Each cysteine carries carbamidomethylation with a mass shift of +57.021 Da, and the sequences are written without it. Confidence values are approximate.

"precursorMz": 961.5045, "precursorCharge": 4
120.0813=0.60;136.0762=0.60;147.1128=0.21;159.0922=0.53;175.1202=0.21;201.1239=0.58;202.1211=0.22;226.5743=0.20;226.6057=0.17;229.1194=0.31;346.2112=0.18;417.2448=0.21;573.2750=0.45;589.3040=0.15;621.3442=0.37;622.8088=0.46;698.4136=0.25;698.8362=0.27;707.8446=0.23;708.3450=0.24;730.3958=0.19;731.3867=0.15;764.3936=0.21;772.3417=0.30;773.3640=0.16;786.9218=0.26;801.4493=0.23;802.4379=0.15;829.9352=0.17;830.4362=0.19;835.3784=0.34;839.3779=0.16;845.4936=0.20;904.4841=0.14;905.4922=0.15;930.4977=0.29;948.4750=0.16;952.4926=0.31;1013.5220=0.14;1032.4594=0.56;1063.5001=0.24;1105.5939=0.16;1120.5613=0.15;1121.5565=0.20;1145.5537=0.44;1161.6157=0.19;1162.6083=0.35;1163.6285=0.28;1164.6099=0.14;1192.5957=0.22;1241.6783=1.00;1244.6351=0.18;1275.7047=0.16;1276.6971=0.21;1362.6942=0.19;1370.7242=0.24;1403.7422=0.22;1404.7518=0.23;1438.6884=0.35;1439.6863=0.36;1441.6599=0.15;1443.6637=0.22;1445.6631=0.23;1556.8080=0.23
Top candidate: RPASNMDPYIVTSLLAETTLLWEPTLEAEALAAQK
Probability correct: 90%
PTMs: none
Monoisotopic mass: 3841.9812 Da
Precursor error: +2.0 ppm
Precursor neutral mass: 3841.989 Da
Order not fixed by the main ion series: R1-D7, P8-Y9, T12-L15, A16-L21, P24-L26, A28-L31, A33-Q34
Ions assigned:
147.1128,y_1
346.2112,y_3
417.2448,y_4
801.4493,y_8
930.4977,y_9
1241.6783,y_12
621.3442,y_12^2
1370.7242,y_13
1556.8080,y_14
772.3417,b_7
1032.4594,b_9
1145.5537,b_10
573.2750,b_10^2
622.8088,b_11^2
829.9352,b_15^2
707.8446,b_13-H2O^2
708.3450,b_13-NH3^2
764.3936,b_14-H2O^2
201.1239,VT internal
136.0762,imm Y
159.0922,imm W
830.4362,b_15^2 isotope

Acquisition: The sample was taken from Arabidopsis thaliana. Sample conditions: strain: Col-0; genotype: wild type; treatment: 15N metabolic labelling. The protease used was trypsin. Mass spectrometer Orbitrap Exploris 240, fragmentation HCD.